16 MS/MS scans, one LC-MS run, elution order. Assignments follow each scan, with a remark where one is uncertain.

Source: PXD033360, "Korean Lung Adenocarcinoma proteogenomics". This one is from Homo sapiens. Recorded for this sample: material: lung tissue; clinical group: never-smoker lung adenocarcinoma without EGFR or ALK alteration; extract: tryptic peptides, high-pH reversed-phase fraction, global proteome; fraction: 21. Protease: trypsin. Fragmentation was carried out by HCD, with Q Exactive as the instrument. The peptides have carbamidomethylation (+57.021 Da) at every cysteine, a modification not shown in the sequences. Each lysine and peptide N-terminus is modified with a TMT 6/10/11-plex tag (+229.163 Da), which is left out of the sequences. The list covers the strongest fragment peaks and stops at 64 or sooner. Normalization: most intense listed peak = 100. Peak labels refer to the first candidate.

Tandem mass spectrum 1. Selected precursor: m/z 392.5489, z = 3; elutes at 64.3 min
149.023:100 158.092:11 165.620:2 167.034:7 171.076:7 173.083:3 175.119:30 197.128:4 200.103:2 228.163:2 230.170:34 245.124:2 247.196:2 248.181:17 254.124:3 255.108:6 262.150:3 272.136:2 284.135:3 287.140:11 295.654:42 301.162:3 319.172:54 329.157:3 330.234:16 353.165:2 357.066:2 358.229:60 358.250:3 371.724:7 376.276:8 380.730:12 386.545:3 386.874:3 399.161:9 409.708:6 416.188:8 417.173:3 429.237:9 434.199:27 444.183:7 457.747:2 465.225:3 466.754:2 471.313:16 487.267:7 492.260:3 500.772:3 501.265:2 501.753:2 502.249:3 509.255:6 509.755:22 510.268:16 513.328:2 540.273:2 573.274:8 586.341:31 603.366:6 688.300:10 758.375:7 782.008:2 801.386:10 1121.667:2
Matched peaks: 175.12: y1 +R, 262.15: y2 +S, 319.17: y3 +G, 434.20: y4 +D, 295.65: y5(2+) +R, 353.17: y6(2+) +D, 409.71: y7(2+) +L, 358.23: b1 +Q, 471.31: b2 +L, 586.34: b3 +D, 371.72: b4(2+) +R, 429.24: b5(2+) +D, 457.75: b6(2+) +G, 501.27: b7(2+) +S, 158.09: y1-NH3, 245.12: y2-NH3, 301.16: y3-H2O, 416.19: y4-H2O, 417.17: y4-NH3, 573.27: y5-NH3, 287.14: y5-NH3(2+), 688.30: y6-NH3, 801.39: y7-NH3, 492.26: b7-H2O(2+), 330.23: a1, 386.55: precursor-H2O(3+), 386.87: precursor-NH3(3+), 272.14: internal DR, 329.16: internal RDG, 444.18: internal DRDG, 230.17: whole tag
Candidate peptides:
1. QLDRDGSR: high, 99%
Modifications: only the fixed ones
Error: -0.7 ppm
Intensity explained: 61%
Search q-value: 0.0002
Source protein: Calcyphosin (CAPS, Q13938)
Protein's organism: Homo sapiens
Order not fixed by the main ion series: none

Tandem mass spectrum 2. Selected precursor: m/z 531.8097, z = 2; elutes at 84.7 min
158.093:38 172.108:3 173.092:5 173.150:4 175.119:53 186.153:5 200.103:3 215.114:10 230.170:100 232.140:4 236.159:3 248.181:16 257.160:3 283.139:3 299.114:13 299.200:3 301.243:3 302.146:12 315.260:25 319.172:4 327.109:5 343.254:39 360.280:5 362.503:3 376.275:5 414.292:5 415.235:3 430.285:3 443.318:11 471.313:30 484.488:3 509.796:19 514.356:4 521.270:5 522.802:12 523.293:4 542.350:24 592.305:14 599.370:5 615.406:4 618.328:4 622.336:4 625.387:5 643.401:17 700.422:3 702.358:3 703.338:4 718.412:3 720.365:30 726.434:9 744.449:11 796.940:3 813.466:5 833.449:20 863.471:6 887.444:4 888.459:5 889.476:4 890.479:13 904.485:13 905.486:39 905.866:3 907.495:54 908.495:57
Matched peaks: 175.12: y1 +R, 232.14: y2 +G, 319.17: y3 +S, 521.27: y5 +TT, 592.31: y6 +A, 720.37: y7 +Q, 343.25: b1 +L, 471.31: b2 +Q, 542.35: b3 +A, 643.40: b4 +T, 744.45: b5 +T, 158.09: y1-NH3, 215.11: y2-NH3, 302.15: y3-NH3, 702.36: y7-H2O, 703.34: y7-NH3, 625.39: b4-H2O, 726.43: b5-H2O, 813.47: b6-H2O, 315.26: a1, 443.32: a2, 514.36: a3, 615.41: a4, 522.80: precursor-H2O(2+), 523.29: precursor-NH3(2+), 172.11: internal QA-CO, 173.09: internal AT, 200.10: internal QA, 230.17: whole tag
Candidate peptides:
1. LQATTSGR: high, 99%
Modifications: only the fixed ones
Error: +1.5 ppm
Intensity explained: 59%
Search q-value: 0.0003
Source protein: Matrix metalloproteinase-28 (MMP28, Q9H239)
Protein's organism: Homo sapiens
Order not fixed by the main ion series: none

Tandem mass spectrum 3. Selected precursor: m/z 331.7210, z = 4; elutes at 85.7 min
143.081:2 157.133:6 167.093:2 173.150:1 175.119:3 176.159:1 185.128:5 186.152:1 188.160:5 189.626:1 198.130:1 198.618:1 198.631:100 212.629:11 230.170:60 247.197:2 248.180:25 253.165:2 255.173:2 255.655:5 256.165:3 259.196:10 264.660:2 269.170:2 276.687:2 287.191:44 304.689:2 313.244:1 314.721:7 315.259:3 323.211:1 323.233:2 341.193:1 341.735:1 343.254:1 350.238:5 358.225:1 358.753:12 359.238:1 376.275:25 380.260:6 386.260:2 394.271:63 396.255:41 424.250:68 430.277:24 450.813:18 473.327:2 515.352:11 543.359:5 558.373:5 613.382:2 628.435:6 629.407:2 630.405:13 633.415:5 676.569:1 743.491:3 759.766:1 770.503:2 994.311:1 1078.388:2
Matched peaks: 376.28: y1 +K, 323.23: y3(2+) +LR, 358.75: y4(2+) +A, 394.27: y5(2+) +A, 450.81: y6(2+) +I, 287.19: b1 +G, 424.25: b2 +H, 212.63: b2(2+), 269.17: b3(2+) +I, 304.69: b4(2+) +A, 515.35: y2-NH3, 628.44: y3-NH3, 314.72: y3-NH3(2+), 350.24: y4-NH3(2+), 770.50: y5-NH3, 259.20: a1, 396.26: a2, 143.08: internal AA, 157.13: internal IA-CO, 185.13: internal IA, 256.17: internal IAA, 230.17: whole tag
Candidate peptides:
1. GHIAALRK: high, 99%
Modifications: only the fixed ones
Error: -0.3 ppm
Intensity explained: 63%
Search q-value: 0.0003
Source protein: UDP-glucose 4-epimerase (GALE, Q14376)
Protein's organism: Homo sapiens
Order not fixed by the main ion series: L6-R7

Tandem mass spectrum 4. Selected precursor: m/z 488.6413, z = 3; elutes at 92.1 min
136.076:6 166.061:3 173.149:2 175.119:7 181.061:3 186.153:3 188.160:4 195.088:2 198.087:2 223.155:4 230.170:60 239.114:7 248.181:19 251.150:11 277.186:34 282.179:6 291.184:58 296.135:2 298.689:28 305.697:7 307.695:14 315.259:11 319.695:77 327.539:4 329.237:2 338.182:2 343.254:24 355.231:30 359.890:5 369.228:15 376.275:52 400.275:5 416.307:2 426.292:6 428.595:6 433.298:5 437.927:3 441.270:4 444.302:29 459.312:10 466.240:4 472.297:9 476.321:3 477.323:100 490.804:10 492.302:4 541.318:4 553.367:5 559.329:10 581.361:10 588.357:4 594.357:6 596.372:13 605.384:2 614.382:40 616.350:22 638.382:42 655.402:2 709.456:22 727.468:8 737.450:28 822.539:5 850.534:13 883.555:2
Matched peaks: 376.28: y1 +K, 477.32: y2 +T, 614.38: y3 +H, 307.70: y3(2+), 727.47: y4 +L, 883.56: y6 +GV, 343.25: b1 +L, 444.30: b2 +T, 581.36: b3 +H, 291.18: b3(2+), 638.38: b4 +G, 319.70: b4(2+), 737.45: b5 +V, 369.23: b5(2+), 850.53: b6 +L, 459.31: y2-H2O, 596.37: y3-H2O, 298.69: y3-H2O(2+), 709.46: y4-H2O, 355.23: y4-H2O(2+), 426.29: b2-H2O, 282.18: b3-H2O(2+), 315.26: a1, 416.31: a2, 553.37: a3, 822.54: a6, 195.09: internal HG, 223.16: internal LH-CO, 239.11: internal TH, 251.15: internal LH, 296.14: internal THG, 230.17: whole tag
Candidate peptides:
1. LTHGVLHTK: high, 99%
Modifications: only the fixed ones
Error: -0.3 ppm
Intensity explained: 78%
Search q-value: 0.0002
Source protein: 5'-3' exonuclease PLD3 (PLD3, Q8IV08)
Protein's organism: Homo sapiens
Order not fixed by the main ion series: none

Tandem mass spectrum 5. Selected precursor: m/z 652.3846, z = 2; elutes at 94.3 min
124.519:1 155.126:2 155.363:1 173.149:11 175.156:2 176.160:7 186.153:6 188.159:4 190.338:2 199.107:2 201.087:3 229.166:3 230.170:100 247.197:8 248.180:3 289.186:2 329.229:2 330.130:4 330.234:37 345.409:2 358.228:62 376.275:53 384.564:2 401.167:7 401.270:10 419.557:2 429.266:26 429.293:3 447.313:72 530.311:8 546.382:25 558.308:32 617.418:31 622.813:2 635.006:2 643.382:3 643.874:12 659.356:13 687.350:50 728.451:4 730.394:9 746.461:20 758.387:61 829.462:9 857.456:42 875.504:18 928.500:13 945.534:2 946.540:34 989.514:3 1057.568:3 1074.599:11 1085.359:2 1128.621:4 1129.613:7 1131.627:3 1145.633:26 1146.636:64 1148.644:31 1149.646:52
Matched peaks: 376.28: y1 +K, 447.31: y2 +A, 546.38: y3 +V, 617.42: y4 +A, 746.46: y5 +E, 875.50: y6 +E, 946.54: y7 +A, 358.23: b1 +Q, 429.27: b2 +A, 558.31: b3 +E, 687.35: b4 +E, 758.39: b5 +A, 857.46: b6 +V, 928.50: b7 +A, 728.45: y5-H2O, 330.23: a1, 401.27: a2, 530.31: a3, 659.36: a4, 730.39: a5, 829.46: a6, 643.38: precursor-H2O(2+), 643.87: precursor-NH3(2+), 201.09: internal AE, 330.13: internal AEE, 401.17: internal AEEA, 230.17: whole tag
Candidate peptides:
1. QAEEAVAK: high, 99%
Modifications: only the fixed ones
Error: -0.2 ppm
Intensity explained: 73%
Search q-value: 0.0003
Source protein: Envoplakin (EVPL, Q92817)
Protein's organism: Homo sapiens
Order not fixed by the main ion series: none

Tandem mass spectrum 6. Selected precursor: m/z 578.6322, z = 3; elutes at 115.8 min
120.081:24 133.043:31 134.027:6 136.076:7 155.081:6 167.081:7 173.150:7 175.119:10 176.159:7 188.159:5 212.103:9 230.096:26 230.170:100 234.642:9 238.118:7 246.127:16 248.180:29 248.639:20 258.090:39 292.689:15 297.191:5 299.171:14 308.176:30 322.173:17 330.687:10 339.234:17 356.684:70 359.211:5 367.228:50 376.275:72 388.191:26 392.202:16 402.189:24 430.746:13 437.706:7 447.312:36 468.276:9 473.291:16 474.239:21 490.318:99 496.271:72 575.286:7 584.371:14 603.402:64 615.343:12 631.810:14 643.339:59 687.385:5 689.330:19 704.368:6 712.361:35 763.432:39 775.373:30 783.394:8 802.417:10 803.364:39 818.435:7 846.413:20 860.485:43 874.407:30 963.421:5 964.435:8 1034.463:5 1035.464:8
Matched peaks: 376.28: y1 +K, 490.32: y2 +N, 603.40: y3 +I, 763.43: y4 +C, 860.49: y5 +P, 430.75: y5(2+), 367.23: b1 +H, 496.27: b2 +E, 248.64: b2(2+), 643.34: b3 +F, 322.17: b3(2+), 803.36: b4 +C, 402.19: b4(2+), 874.41: b5 +A, 437.71: b5(2+), 473.29: y2-NH3, 339.23: a1, 468.28: a2, 615.34: a3, 775.37: a4, 846.41: a5, 230.10: internal PC-CO, 258.09: internal PC, 120.08: F immonium, 133.04: C(cam) immonium, 230.17: whole tag
Candidate peptides:
1. HEFCAPCINK: high, 99%
Modifications: only the fixed ones
Error: -2.7 ppm
Intensity explained: 65%
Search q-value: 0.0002
Source protein: E3 ubiquitin-protein ligase DTX3L (DTX3L, Q8TDB6)
Protein's organism: Homo sapiens
Order not fixed by the main ion series: none

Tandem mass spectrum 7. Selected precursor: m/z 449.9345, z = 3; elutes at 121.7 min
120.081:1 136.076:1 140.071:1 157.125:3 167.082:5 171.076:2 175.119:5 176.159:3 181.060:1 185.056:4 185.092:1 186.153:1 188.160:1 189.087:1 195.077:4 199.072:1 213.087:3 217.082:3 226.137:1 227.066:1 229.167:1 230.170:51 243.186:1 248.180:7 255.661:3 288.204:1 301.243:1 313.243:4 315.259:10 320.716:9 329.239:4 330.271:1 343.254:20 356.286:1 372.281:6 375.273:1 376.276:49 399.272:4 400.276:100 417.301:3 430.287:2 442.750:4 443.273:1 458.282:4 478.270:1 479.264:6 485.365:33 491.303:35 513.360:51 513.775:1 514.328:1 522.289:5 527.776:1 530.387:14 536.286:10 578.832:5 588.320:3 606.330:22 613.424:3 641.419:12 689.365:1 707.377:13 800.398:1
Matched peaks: 376.28: y1 +K, 491.30: y2 +D, 606.33: y3 +D, 707.38: y4 +T, 343.25: b1 +L, 400.28: b2 +G, 513.36: b3 +I, 641.42: b4 +Q, 588.32: y3-H2O, 689.37: y4-H2O, 315.26: a1, 372.28: a2, 485.37: a3, 613.42: a4, 189.09: internal TD-CO, 199.07: internal TD-H2O, 217.08: internal TD, 230.17: whole tag
Candidate peptides:
1. LGIQTDDK: high, 99%
Modifications: only the fixed ones
Error: +0.4 ppm
Intensity explained: 75%
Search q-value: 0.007
Source protein: Glutathione reductase, mitochondrial (GSR, P00390)
Protein's organism: Homo sapiens
Order not fixed by the main ion series: none

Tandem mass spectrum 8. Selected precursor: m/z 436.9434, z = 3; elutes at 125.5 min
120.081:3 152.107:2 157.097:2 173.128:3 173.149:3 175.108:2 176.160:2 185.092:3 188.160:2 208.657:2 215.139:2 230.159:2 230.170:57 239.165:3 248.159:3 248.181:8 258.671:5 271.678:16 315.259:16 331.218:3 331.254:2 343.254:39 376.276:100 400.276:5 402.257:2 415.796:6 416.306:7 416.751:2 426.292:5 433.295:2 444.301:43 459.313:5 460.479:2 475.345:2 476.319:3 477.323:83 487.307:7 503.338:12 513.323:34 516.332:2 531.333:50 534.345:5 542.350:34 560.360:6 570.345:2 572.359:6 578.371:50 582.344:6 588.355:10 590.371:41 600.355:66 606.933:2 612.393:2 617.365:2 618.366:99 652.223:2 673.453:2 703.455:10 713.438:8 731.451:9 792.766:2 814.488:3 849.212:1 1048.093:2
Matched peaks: 376.28: y1 +K, 477.32: y2 +T, 239.17: y2(2+), 578.37: y3 +T, 343.25: b1 +L, 444.30: b2 +T, 531.33: b3 +S, 618.37: b4 +S, 731.45: b5 +L, 459.31: y2-H2O, 230.16: y2-H2O(2+), 560.36: y3-H2O, 426.29: b2-H2O, 513.32: b3-H2O, 600.36: b4-H2O, 713.44: b5-H2O, 814.49: b6-H2O, 315.26: a1, 416.31: a2, 503.34: a3, 590.37: a4, 703.46: a5, 215.14: internal LT, 230.17: whole tag
Candidate peptides:
1. LTSSLTTK: fairly high, 90%
2. LTSSITTK: very low, 5%
Modifications: only the fixed ones
Error: +1.3 ppm
Intensity explained: 82%
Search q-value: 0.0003
Order not fixed by the main ion series: none

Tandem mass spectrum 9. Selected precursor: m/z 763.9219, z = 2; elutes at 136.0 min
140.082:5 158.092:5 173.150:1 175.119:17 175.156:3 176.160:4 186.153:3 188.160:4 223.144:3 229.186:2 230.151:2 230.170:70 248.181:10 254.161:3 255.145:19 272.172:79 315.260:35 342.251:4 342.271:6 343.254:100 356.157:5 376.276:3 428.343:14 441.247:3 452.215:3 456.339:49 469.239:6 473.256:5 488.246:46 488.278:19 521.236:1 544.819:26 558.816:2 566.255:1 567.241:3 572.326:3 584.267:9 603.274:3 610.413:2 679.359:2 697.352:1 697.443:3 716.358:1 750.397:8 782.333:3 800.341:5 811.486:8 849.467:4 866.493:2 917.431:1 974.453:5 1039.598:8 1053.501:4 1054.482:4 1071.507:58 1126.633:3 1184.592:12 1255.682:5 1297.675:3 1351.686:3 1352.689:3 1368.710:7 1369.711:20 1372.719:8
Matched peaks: 175.12: y1 +R, 272.17: y2 +P, 488.25: y4 +SE, 603.27: y5 +D, 716.36: y6 +L, 917.43: y8 +SN, 974.45: y9 +G, 1071.51: y10 +P, 1184.59: y11 +I, 343.25: b1 +L, 456.34: b2 +I, 610.41: b4 +PG, 697.44: b5 +S, 811.49: b6 +N, 1039.60: b8 +LD, 1126.63: b9 +S, 1255.68: b10 +E, 158.09: y1-NH3, 254.16: y2-H2O, 255.15: y2-NH3, 1053.50: y10-H2O, 1054.48: y10-NH3, 315.26: a1, 428.34: a2, 356.16: internal PGSN, 469.24: internal PGSNL, 584.27: internal PGSNLD, 230.17: whole tag
Candidate peptides:
1. LIPGSNLDSEPR: high, 99%
Modifications: only the fixed ones
Error: -0.7 ppm
Intensity explained: 75%
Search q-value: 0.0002
Source protein: Protein GOLM2 (GOLM2, Q6P4E1)
Protein's organism: Homo sapiens
Order not fixed by the main ion series: none

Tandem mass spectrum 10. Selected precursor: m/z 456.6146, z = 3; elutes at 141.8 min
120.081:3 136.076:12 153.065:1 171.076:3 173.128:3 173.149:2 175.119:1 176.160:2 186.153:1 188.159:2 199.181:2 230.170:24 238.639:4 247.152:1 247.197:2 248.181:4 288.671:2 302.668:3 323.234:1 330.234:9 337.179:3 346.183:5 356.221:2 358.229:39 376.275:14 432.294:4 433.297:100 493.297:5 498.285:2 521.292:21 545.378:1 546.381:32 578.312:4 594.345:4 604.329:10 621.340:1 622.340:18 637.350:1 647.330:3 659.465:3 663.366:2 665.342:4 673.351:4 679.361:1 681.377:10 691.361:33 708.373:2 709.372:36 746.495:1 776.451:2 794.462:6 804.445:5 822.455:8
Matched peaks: 376.28: y1 +K, 433.30: y2 +G, 546.38: y3 +L, 659.47: y4 +L, 330.23: y4(2+), 746.50: y5 +S, 358.23: b1 +Q, 521.29: b2 +Y, 622.34: b3 +T, 709.37: b4 +S, 822.46: b5 +L, 604.33: b3-H2O, 691.36: b4-H2O, 804.45: b5-H2O, 493.30: a2, 594.35: a3, 681.38: a4, 794.46: a5, 136.08: Y immonium, 230.17: whole tag
Candidate peptides:
1. QYTSLLGK: high, 99%
Modifications: only the fixed ones
Error: -0.5 ppm
Intensity explained: 84%
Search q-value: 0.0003
Source protein: Diablo IAP-binding mitochondrial protein (DIABLO, Q9NR28)
Protein's organism: Homo sapiens
Order not fixed by the main ion series: none

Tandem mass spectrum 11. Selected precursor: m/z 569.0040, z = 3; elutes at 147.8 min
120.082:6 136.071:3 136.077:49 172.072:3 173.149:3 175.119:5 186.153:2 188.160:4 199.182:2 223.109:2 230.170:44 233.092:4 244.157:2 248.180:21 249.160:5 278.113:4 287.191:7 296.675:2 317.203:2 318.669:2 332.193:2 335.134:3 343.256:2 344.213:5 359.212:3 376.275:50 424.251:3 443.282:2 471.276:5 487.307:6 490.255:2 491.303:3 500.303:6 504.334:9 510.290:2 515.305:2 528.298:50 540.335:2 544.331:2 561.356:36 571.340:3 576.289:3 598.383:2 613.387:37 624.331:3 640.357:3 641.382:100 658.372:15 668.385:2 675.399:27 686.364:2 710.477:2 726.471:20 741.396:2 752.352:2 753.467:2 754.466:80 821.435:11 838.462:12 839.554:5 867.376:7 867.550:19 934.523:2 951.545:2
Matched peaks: 376.28: y1 +K, 504.33: y2 +Q, 561.36: y3 +G, 675.40: y4 +N, 838.46: y5 +Y, 951.55: y6 +L, 287.19: b1 +G, 471.28: b3 +PS, 528.30: b4 +G, 641.38: b5 +L, 754.47: b6 +L, 867.55: b7 +L, 487.31: y2-NH3, 244.16: y2-NH3(2+), 544.33: y3-NH3, 658.37: y4-NH3, 821.44: y5-NH3, 934.52: y6-NH3, 510.29: b4-H2O, 443.28: a3, 500.30: a4, 613.39: a5, 726.47: a6, 839.55: a7, 172.07: internal NG, 278.11: internal YN, 335.13: internal YNG, 136.08: Y immonium, 230.17: whole tag
Candidate peptides:
1. GPSGLLLYNGQK: high, 99%
Modifications: only the fixed ones
Error: -4.4 ppm
Intensity explained: 84%
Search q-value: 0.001
Source protein: Agrin (AGRN, O00468)
Protein's organism: Homo sapiens
Order not fixed by the main ion series: P2-S3

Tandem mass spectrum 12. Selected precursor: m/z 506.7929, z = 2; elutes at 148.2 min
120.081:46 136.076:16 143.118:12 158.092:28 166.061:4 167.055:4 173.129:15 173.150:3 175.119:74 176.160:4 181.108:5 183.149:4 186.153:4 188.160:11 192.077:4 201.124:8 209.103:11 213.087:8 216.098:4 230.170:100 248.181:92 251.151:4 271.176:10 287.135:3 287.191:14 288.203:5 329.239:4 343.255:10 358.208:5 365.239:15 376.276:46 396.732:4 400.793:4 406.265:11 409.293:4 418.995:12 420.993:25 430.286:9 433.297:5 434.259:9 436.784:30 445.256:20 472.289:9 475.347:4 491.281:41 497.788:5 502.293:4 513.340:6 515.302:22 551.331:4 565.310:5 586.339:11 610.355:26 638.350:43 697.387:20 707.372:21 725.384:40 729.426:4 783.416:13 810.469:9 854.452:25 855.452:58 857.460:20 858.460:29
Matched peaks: 175.12: y1 +R, 288.20: y2 +L, 287.19: b1 +G, 434.26: b2 +F, 491.28: b3 +G, 638.35: b4 +F, 725.38: b5 +S, 158.09: y1-NH3, 271.18: y2-NH3, 358.21: y3-NH3, 707.37: b5-H2O, 406.27: a2, 610.36: a4, 697.39: a5, 497.79: precursor-H2O(2+), 120.08: F immonium, 230.17: whole tag
Candidate peptides:
1. GFGFSLR: medium, 80%
2. GFGFSIR: very low, 15%

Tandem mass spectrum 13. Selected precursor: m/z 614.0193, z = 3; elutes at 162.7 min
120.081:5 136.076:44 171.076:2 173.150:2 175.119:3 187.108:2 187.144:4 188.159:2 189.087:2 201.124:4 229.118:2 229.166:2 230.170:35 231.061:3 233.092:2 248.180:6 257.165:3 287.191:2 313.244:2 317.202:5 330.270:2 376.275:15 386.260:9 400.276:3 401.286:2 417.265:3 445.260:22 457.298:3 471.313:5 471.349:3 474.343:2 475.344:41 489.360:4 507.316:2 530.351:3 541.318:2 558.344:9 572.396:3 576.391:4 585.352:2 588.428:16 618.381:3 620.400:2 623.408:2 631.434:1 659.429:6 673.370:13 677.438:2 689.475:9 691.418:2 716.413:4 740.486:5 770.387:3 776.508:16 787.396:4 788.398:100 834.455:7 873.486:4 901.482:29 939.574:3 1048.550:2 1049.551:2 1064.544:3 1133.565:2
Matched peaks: 475.34: y2 +KV, 588.43: y3 +I, 689.48: y4 +T, 776.51: y5 +S, 939.57: y6 +Y, 317.20: b1 +S, 445.26: b2 +Q, 558.34: b3 +I, 673.37: b4 +D, 788.40: b5 +D, 901.48: b6 +L, 1064.54: b7 +Y, 541.32: b3-NH3, 770.39: b5-H2O, 1133.57: b8-H2O, 417.27: a2, 530.35: a3, 873.49: a6, 171.08: internal ST-H2O, 189.09: internal ST, 201.12: internal ID-CO, 229.12: internal ID, 231.06: internal DD, 471.35: internal IK, 572.40: internal TIK, 659.43: internal STIK, 136.08: Y immonium, 230.17: whole tag
Candidate peptides:
1. SQIDDLYSTIKV: high, 99%
Modifications: only the fixed ones
Error: -1.9 ppm
Intensity explained: 76%
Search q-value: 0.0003
Source protein: Long-chain-fatty-acid--CoA ligase 1 (ACSL1, P33121)
Protein's organism: Homo sapiens
Order not fixed by the main ion series: K11-V12

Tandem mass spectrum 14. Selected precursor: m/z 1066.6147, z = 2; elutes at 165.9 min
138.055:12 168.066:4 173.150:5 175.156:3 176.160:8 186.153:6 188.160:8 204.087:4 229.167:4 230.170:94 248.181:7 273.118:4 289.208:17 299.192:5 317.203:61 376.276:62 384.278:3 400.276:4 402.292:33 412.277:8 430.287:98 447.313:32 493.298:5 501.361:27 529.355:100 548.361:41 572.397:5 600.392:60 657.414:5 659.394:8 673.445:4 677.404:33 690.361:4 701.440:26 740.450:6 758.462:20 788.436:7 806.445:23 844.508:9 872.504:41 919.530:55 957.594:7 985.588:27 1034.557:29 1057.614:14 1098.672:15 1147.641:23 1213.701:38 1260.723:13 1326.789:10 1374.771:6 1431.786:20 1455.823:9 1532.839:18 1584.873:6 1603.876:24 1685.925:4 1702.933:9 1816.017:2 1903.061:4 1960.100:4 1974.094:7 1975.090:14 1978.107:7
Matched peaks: 376.28: y1 +K, 447.31: y2 +A, 548.36: y3 +T, 677.40: y4 +E, 806.45: y5 +E, 919.53: y6 +L, 1034.56: y7 +D, 1147.64: y8 +L, 1260.72: y9 +L, 1374.77: y10 +N, 1431.79: y11 +G, 1532.84: y12 +T, 1603.88: y13 +A, 1702.93: y14 +V, 1816.02: y15 +L, 317.20: b1 +S, 430.29: b2 +L, 529.36: b3 +V, 600.39: b4 +A, 701.44: b5 +T, 758.46: b6 +G, 872.50: b7 +N, 985.59: b8 +L, 1098.67: b9 +L, 1213.70: b10 +D, 1326.79: b11 +L, 1455.82: b12 +E, 1584.87: b13 +E, 1685.93: b14 +T, 659.39: y4-H2O, 788.44: y5-H2O, 412.28: b2-H2O, 740.45: b6-H2O, 289.21: a1, 402.29: a2, 501.36: a3, 572.40: a4, 673.45: a5, 844.51: a7, 957.59: a8, 1057.61: precursor-H2O(2+), 273.12: internal TGN, 230.17: whole tag
Candidate peptides:
1. SLVATGNLLDLEETAK: high, 99%
Modifications: only the fixed ones
Error: +0.3 ppm
Intensity explained: 90%
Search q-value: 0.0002
Source protein: Low density lipoprotein receptor adapter protein 1 (LDLRAP1, Q5SW96)
Protein's organism: Homo sapiens
Order not fixed by the main ion series: none

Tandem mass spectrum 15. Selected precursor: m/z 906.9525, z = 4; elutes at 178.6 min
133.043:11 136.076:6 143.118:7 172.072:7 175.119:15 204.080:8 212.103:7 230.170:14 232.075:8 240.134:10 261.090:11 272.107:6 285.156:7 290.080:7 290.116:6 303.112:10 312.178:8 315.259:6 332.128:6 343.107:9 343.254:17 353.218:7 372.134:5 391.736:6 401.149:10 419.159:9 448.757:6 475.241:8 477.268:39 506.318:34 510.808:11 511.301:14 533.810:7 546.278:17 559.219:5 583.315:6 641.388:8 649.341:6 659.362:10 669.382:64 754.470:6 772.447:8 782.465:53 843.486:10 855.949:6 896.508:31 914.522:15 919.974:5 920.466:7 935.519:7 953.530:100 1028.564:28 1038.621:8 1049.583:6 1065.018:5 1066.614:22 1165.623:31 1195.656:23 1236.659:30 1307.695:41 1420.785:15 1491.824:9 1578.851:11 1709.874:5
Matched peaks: 175.12: y1 +R, 312.18: y2 +H, 475.24: y3 +Y, 546.28: y4 +A, 659.36: y5 +L, 772.45: y6 +L, 843.49: y7 +A, 914.52: y8 +A, 1028.56: y9 +N, 1165.62: y10 +H, 583.32: y10(2+), 1236.66: y11 +A, 1307.70: y12 +A, 1420.79: y13 +I, 1491.82: y14 +A, 1578.85: y15 +S, 919.97: y17(2+) +EM, 343.25: b1 +L, 506.32: b2 +Y, 669.38: b3 +Y, 782.47: b4 +L, 896.51: b5 +N, 953.53: b6 +G, 1066.61: b7 +I, 1195.66: b8 +E, 935.52: b6-H2O, 1049.58: b7-NH3, 315.26: a1, 641.39: a3, 754.47: a4, 1038.62: a7, 172.07: internal NG, 204.08: internal CA-CO, 232.08: internal CA, 261.09: internal ME, 272.11: internal SAM-H2O, 285.16: internal LNG, 290.08: internal EC, 290.12: internal SAM, 303.11: internal CAA, 332.13: internal AME, 419.16: internal SAME, 133.04: C(cam) immonium, 136.08: Y immonium, 230.17: whole tag
Candidate peptides:
1. LYYLNGIECAASAMEMSAIAAHNAALLAYHR: high, 99%
Modifications: only the fixed ones
Error: -2.2 ppm
Intensity explained: 82%
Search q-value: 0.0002
Source protein: Prenylcysteine oxidase 1 (PCYOX1, Q9UHG3)
Protein's organism: Homo sapiens
Order not fixed by the main ion series: C9-M14, E15-M16

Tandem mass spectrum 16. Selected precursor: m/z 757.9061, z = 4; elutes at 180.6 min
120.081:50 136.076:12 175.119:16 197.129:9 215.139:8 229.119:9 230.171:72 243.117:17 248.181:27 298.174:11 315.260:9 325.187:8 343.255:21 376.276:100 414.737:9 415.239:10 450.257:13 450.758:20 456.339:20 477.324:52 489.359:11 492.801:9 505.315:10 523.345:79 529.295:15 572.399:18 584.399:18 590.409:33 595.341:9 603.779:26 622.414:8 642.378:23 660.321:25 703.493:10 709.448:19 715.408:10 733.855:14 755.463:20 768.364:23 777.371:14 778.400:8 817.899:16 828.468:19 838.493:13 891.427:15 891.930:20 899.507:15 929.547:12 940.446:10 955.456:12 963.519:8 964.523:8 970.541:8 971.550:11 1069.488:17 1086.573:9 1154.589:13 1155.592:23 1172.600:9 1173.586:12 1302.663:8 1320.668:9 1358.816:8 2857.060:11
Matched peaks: 376.28: y1 +K, 477.32: y2 +T, 590.41: y3 +L, 703.49: y4 +L, 940.45: b6, 1069.49: b7 +E, 603.78: b8(2+) +H, 660.32: b9(2+) +L, 733.86: b10(2+) +F, 777.37: b11(2+) +S, 891.43: b13(2+) +VE, 955.46: b14(2+) +Q, 572.40: y3-H2O, 971.55: y15-H2O(2+), 768.36: b11-H2O(2+), 817.90: b12-H2O(2+), 197.13: internal IT-H2O, 215.14: internal IT, 229.12: internal VE, 120.08: F immonium, 136.08: Y immonium, 230.17: whole tag, 891.93: b13(2+) 13C
Candidate peptides:
1. VMYMGEEHLFSVEQITAMLLTK: high, 99%
Modifications: only the fixed ones
Error: +2.1 ppm
Intensity explained: 49%
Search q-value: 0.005
Source protein: Heat shock protein 105 kDa (HSPH1, Q92598)
Protein's organism: Homo sapiens
Order not fixed by the main ion series: V1-E6, V12-E13, I15-M18